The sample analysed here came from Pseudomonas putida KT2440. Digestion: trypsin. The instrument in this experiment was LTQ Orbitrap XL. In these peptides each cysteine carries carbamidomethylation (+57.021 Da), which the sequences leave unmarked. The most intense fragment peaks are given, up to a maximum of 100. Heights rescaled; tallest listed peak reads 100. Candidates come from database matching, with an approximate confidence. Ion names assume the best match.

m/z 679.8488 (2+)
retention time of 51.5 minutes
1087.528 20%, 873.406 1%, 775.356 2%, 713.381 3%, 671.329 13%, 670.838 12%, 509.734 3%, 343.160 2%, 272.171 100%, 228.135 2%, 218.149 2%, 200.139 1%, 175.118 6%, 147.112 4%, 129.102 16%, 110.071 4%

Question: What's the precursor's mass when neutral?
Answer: 1357.683 Da, which is the difference m/z − 1.00728 multiplied by 2.

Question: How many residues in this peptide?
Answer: 13 amino acid residues.

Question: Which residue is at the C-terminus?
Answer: Arginine (R).

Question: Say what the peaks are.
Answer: {"175.118": "y1 +R", "272.171": "y2 +P", "775.356": "y7", "343.160": "b4", "713.381": "b7 +KLE", "1087.528": "b11", "670.838": "p-H2O^2", "671.329": "p-NH3^2", "200.139": "internal-AK"}

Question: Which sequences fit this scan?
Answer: VDGAKLETASDPR
Reliability: very likely

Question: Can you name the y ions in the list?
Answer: y1, y2 and y7.

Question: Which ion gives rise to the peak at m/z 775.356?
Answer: The peak at m/z 775.356 comes from y7, that is, the last 7 residues (ETASDPR), charge 1+.

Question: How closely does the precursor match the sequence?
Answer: Referenced to the computed m/z of 679.8492, the error is -0.5 ppm.